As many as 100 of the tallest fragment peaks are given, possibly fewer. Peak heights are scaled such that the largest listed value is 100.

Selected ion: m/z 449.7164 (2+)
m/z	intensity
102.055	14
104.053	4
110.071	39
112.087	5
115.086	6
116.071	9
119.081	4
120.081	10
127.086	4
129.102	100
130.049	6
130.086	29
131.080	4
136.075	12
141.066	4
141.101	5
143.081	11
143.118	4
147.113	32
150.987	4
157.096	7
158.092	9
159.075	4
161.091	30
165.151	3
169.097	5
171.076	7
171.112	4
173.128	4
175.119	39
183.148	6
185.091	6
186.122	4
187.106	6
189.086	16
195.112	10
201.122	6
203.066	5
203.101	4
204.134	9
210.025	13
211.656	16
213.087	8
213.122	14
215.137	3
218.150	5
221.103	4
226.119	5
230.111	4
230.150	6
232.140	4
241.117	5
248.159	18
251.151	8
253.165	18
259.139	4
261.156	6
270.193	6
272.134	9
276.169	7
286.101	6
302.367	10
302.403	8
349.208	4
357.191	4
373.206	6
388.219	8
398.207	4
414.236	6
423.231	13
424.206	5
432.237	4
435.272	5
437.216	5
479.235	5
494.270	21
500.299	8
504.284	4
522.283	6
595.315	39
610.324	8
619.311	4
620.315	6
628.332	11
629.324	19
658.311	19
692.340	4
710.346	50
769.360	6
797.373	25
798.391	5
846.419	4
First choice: TSDTAFTR
ID confidence: 0.99
PTMs: none; Monoisotopic mass: 897.4192 Da; Mass error: -1.1 ppm; Share of listed intensity explained: 29%; Backbone bonds with an ion: 7 of 7; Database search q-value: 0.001; Order taken from the database: none
Fragment assignments: 710.346 (y6); 595.315 (y5); 175.119 (y1); 161.091 (a2); 797.373 (y7); 494.270 (y4); 189.086 (b2); 423.231 (y3); 120.081 (Imm-F); 158.092 (y1-NH3); 276.169 (y2); 171.076 (b2-H2O); 286.101 (b3-H2O); 112.087 (Imm-R-NH3); 692.340 (y6-H2O); 259.139 (y2-NH3)

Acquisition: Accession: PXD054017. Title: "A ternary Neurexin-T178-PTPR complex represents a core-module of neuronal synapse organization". The study's record names Mus musculus and Rattus norvegicus. Brain or neuron membrane fractions solubilized in CL-91, affinity-purified, run briefly on SDS-PAGE, lanes cut in two sections, in-gel trypsin digest; nanoLC C18, acetic acid/acetonitrile gradient, Orbitrap Elite (CID top10) or Q Exactive HF-X (HCD top25), positive mode. The proteins underwent trypsin digestion. The experiment used HCD for fragmentation.